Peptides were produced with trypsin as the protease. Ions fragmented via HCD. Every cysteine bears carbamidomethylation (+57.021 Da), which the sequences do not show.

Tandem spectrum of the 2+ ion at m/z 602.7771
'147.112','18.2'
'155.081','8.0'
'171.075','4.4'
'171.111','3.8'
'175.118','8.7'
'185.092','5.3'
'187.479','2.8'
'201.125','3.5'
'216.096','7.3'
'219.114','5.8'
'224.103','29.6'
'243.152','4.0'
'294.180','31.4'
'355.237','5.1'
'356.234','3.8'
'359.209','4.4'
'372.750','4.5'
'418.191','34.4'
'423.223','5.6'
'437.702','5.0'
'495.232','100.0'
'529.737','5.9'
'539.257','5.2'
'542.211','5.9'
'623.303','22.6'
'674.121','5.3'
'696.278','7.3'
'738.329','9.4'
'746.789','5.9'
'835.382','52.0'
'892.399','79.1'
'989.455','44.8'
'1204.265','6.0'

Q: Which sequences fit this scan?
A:
1) AGSPGPDAEEFK (prob. 99%)

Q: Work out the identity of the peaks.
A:
| m/z | ion |
|---|---|
| 147.112 | y1 |
| 294.180 | y2 |
| 423.223 | y3 |
| 623.303 | y5 |
| 738.329 | y6 |
| 835.382 | y7 |
| 418.191 | y7^2+ |
| 892.399 | y8 |
| 989.455 | y9 |
| 495.232 | y9^2+ |
| 216.096 | b3 |
| 437.702 | y8-H2O^2+ |
| 529.737 | y10-H2O^2+ |
| 155.081 | internal-PG |
| 185.092 | internal-SP |
| 542.211 | internal-PDAEE |

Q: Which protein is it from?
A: Cis/trans isomerase (cti, Q6MMH8, Bdellovibrio bacteriovorus), residues 204 to 215.

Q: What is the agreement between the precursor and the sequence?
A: Calculated m/z 602.7777 implies an error of -0.9 ppm.